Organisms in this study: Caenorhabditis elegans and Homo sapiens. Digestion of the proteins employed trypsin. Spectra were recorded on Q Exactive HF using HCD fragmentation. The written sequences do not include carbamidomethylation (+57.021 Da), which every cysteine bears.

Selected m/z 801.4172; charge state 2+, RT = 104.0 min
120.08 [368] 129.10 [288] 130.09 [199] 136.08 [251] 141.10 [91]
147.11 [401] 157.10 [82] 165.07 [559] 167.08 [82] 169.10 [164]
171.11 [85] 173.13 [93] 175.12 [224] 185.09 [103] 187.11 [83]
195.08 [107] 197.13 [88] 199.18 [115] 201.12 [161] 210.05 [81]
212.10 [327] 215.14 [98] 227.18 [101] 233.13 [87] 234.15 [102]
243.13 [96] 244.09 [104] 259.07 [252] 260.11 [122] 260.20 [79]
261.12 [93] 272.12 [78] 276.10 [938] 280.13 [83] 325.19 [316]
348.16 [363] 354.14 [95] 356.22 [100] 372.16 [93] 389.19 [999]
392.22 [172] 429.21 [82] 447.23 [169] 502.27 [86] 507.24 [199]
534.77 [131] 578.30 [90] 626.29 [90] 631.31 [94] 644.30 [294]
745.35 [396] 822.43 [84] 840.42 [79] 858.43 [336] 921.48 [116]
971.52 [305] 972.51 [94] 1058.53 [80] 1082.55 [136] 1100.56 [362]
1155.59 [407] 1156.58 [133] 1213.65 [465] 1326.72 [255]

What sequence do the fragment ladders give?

The precursor ion (m/z 801.4172, charge 2+) has a neutral mass of 1600.820 Da.

We read the y series from the C-terminus, starting from water plus a proton (19.018):
y1 147.11: +128.09 = K
y2 234.15: +87.04 = S
y4 392.22: +158.07 = a gap (could be A + S, or G + T, in either order)
y5 507.24: +115.02 = D
y6 644.30: +137.06 = H
y7 745.35: +101.05 = T
y8 858.43: +113.08 = L/I
y9 971.52: +113.09 = L/I
y10 1100.56: +129.04 = E
y11 1213.65: +113.09 = L/I
y12 1326.72: +113.07 = L/I
Step from the last y ion to MH+: 275.11 = a gap (could be F + Q, or M(+15.99) + Q, in either order)

Beginning at a proton (1.007), read the b ions from the N-terminus:
b2 276.10: +275.09 = a gap (could be M(+15.99) + Q, in either order)
b3 389.19: +113.09 = L/I
b4 502.27: +113.08 = L/I
b5 631.31: +129.04 = E

The steps fix <gap 275.09>LLELLTHD<gap 158.07>SK, where a mass stands for residues that they leave open. Any L could be I.

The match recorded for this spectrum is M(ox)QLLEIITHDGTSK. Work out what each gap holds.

M(ox)Q accounts for the 275.09 gap (calc. 275.094).
GT accounts for the 158.07 gap (calc. 158.069).
The peptide's calculated mass is 1600.813 Da.

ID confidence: confident
Fragment ions:
147.11	y(1) +K
234.15	y(2) +S
392.22	y(4) +GT
507.24	y(5) +D
644.30	y(6) +H
745.35	y(7) +T
858.43	y(8) +I
971.52	y(9) +I
1100.56	y(10) +E
1213.65	y(11) +L
1326.72	y(12) +L
276.10	b(2) +M(ox)Q
389.19	b(3) +L
502.27	b(4) +L
631.31	b(5) +E
129.10	y(1)-H2O
130.09	y(1)-NH3
626.29	y(6)-H2O
840.42	y(8)-H2O
1082.55	y(10)-H2O
212.10	b(2)-CH4SO
259.07	b(2)-NH3
325.19	b(3)-CH4SO
372.16	b(3)-NH3
197.13	internal IT-H2O
199.18	internal LL-CO
215.14	internal IT
227.18	internal LL
243.13	internal LE
356.22	internal LLE